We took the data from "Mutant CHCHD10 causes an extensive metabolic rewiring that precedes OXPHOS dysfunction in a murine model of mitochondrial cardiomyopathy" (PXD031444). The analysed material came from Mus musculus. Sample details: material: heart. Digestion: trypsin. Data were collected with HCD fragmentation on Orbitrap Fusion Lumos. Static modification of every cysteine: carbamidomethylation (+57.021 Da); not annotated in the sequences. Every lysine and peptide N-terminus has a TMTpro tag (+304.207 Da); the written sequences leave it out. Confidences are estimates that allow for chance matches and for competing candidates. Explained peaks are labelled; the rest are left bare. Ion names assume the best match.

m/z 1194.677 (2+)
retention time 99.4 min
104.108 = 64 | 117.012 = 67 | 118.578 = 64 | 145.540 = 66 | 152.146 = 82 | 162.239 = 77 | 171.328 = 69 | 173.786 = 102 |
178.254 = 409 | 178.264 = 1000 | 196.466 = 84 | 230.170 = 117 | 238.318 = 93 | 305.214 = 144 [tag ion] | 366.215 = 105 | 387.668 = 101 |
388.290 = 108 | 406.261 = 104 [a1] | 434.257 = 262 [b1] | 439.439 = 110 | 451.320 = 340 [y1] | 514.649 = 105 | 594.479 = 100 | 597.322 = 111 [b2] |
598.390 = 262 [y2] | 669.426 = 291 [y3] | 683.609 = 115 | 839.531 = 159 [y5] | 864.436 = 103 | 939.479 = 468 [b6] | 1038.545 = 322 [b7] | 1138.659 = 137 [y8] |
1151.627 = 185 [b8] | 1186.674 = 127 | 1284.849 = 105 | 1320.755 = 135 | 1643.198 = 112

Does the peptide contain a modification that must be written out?
No, none to report.

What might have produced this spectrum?
EYGGLDVLVNNAGIAFK
Reliability: 99%

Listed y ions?
y1, y2, y3, y5 and y8.